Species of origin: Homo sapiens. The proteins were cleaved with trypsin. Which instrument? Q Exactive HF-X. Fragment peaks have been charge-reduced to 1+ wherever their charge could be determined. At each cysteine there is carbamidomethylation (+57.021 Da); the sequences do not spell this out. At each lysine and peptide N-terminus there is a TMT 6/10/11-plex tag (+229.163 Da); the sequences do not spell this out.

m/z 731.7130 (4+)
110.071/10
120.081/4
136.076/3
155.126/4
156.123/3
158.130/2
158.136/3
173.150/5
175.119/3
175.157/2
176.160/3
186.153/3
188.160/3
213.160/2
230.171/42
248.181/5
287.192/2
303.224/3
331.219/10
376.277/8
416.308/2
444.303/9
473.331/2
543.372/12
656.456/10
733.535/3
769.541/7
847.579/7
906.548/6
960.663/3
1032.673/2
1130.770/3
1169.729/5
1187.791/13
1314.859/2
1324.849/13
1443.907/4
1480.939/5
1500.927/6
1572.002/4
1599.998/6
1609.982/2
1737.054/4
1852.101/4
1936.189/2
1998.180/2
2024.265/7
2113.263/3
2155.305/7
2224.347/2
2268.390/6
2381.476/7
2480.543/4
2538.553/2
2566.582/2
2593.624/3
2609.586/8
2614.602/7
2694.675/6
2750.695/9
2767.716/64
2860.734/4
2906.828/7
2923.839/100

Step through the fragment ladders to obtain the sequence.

The precursor at m/z 731.7130, charge 4+, has a neutral mass of 2922.823 Da.

y ions in order from the C-terminus, measured from water plus a proton (19.018):
y1 376.277: +357.259 = K(+229.16)
y2 733.535: +357.258 = K(+229.16)
y3 847.579: +114.044 = N
y4 960.663: +113.084 = L/I
y6 1130.770: +170.107 = possibly A + V, or G + L/I
y7 1187.791: +57.021 = G
y8 1324.849: +137.058 = H
y? 1480.939: +156.090 = possibly R, or G + V
y? 1609.982: +129.043 = E
y? 2024.265: +414.283 = possibly G + K(+229.16)
y? 2155.305: +131.040 = M
y? 2268.390: +113.085 = L/I
y? 2381.476: +113.086 = L/I
y? 2480.543: +99.067 = V
y? 2593.624: +113.081 = L/I
Delta mass, final y ion to intact peptide (MH+): 330.21 = T with the terminal +229.16

Stepping through the b ions from the N-terminus, beginning from a proton (1.007):
b1 331.219: +330.212 = T with the terminal +229.16
b2 444.303: +113.084 = L/I
b3 543.372: +99.069 = V
b4 656.456: +113.084 = L/I
b5 769.541: +113.085 = L/I
b? 1314.859: +545.318 = unidentified residues
b? 1443.907: +129.048 = E
b? 1500.927: +57.020 = G
b? 1599.998: +99.071 = V
b? 1737.054: +137.056 = H

Result: TLVLLM{414.283}EGVHG{170.107}LNKK, incomplete where a mass is shown. L is written for L/I.

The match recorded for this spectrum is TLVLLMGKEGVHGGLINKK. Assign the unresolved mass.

GK[TMT6plex] accounts for the 414.283 gap (calc. 414.279).
GL accounts for the 170.107 gap (calc. 170.106).
The whole peptide comes to 2922.823 Da, against 2922.823 measured.

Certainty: 0.99
Ions assigned:
ion	m/z
y1	376.277
y2	733.535
y3	847.579
y4	960.663
y6	1130.770
y7	1187.791
y8	1324.849
y10	1480.939
y11	1609.982
y13	2024.265
y14	2155.305
y15	2268.390
y16	2381.476
y17	2480.543
y18	2593.624
b1	331.219
b2	444.303
b3	543.372
b4	656.456
b5	769.541
b8	1314.859
b9	1443.907
b10	1500.927
b11	1599.998
b12	1737.054
a1	303.224
a2	416.308
a11	1572.002
precursor	2923.839
Imm-H	110.071
cleaved tag	230.171